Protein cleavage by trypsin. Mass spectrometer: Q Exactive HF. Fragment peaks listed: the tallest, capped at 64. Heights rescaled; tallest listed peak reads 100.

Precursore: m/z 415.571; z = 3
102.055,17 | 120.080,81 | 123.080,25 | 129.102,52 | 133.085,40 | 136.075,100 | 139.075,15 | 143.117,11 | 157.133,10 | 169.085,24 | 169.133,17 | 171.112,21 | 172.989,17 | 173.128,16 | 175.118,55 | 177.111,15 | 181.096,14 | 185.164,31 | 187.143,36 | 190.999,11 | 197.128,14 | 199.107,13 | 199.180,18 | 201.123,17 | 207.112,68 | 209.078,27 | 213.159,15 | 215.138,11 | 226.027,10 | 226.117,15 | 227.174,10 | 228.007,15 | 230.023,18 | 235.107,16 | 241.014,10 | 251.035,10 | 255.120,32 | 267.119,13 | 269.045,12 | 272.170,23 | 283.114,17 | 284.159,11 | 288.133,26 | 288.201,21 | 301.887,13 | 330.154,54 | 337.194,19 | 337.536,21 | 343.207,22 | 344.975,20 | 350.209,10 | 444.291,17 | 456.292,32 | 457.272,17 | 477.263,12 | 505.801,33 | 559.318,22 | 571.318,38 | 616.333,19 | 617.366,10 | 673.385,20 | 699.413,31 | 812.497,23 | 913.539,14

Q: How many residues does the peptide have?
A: Number of residues: 11.

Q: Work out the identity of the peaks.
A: y1 +R 175.118, y2 +P 272.170, y3 +A 343.207, y4 +L 456.292, y5 +D 571.318, y6 +K 699.413, y6²⁺ 350.209, y7 +L 812.497, y8 +T 913.539, y8²⁺ 457.272, y9²⁺ +P 505.801, y9³⁺ 337.536, b2 +YA 235.107, a2 207.112, imm(Y) 136.075

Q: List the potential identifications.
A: YAPTLKDLAPR - confident, 99%